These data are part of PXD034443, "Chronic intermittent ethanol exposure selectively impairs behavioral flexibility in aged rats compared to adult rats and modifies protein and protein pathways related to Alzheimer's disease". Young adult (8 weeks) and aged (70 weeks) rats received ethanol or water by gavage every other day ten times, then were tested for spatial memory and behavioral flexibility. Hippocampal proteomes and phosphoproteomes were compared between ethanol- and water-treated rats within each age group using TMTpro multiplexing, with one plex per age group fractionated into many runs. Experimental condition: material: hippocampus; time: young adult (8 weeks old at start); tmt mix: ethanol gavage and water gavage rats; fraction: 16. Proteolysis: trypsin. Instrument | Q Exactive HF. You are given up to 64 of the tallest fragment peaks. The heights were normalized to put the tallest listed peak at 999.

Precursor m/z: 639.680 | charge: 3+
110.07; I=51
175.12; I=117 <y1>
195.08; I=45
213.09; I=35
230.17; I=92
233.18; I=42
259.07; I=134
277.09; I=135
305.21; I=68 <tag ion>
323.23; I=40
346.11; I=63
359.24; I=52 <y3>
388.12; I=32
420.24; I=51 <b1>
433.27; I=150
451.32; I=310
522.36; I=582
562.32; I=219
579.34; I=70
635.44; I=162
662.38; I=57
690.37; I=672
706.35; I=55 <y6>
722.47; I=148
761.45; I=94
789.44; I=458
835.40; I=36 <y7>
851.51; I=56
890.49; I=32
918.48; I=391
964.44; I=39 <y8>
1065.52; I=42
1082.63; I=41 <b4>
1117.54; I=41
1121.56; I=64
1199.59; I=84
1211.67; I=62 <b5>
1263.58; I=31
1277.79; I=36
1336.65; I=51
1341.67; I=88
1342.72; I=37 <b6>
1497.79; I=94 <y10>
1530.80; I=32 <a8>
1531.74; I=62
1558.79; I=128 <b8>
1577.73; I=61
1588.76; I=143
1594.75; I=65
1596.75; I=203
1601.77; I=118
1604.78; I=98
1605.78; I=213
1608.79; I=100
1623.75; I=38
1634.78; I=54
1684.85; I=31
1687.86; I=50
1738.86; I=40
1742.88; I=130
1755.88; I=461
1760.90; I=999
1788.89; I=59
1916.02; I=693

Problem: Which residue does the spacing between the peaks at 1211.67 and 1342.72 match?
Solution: The gap equals 131.05 and corresponds to methionine (M), which has a residue mass of 131.04.

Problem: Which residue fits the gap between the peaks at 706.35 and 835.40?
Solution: Taking the difference yields 129.05, in agreement with glutamate (E), residue mass 129.04.

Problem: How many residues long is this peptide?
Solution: Peptide length = 11 residues.

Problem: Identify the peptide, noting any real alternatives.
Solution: [+304.2071]-DTK[+304.2071]EEMSELAR (0.90)
Likely interfering peptide: [+304.2071]-QEQVEM[+15.9949]ESLAK[+304.2071] (3+), giving y1 451.32, y2 522.36, b2 562.32, y3 635.44, b3 690.37, y4 722.47, b4 789.44, y5 851.51, b5 918.48, b6 1065.52